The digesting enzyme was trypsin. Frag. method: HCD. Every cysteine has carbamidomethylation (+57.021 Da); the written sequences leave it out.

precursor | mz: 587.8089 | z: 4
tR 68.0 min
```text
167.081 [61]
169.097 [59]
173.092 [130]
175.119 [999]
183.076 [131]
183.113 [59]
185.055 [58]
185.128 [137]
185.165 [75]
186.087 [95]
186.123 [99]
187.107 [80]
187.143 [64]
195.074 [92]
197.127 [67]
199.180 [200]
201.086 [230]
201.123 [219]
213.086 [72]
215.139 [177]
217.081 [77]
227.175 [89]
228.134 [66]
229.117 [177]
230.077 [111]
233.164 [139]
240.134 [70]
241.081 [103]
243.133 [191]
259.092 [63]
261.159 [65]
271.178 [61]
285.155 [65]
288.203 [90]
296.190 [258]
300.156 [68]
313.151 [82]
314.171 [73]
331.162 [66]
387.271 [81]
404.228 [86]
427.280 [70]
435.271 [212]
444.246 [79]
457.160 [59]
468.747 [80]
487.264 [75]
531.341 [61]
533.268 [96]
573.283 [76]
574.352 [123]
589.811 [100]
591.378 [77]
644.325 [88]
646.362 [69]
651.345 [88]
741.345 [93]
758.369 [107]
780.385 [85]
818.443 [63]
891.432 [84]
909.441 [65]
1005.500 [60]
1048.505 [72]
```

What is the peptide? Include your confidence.
1) KSDLEANVEALIQ[Deamidated]ETDFLRR, 0.98

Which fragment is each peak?
175.119 y1; 296.190 y4 2+; 574.352 y4-NH3; 758.369 b7; 589.811 y9 2+; 533.268 y8 2+; 741.345 b7-NH3; 644.325 b6; 404.228 y6 2+; 313.151 b3-H2O; 468.747 y7 2+; 444.246 b4; 591.378 y4; 573.283 b5; 314.171 int. LEA; 1048.505 y8-NH3; 427.280 y3-NH3; 646.362 y10 2+; 300.156 int. VEA; 331.162 b3; 285.155 int. ANV

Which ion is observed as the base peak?
At m/z 175.119 the ion is y1, which denotes the last residue (R), charge 1+.

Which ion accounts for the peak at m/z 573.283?
Peak m/z 573.283 -> b5: the first 5 residues (KSDLE), charge 1+.

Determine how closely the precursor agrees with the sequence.
Against the calculated m/z of 587.8078, the error is +1.9 ppm.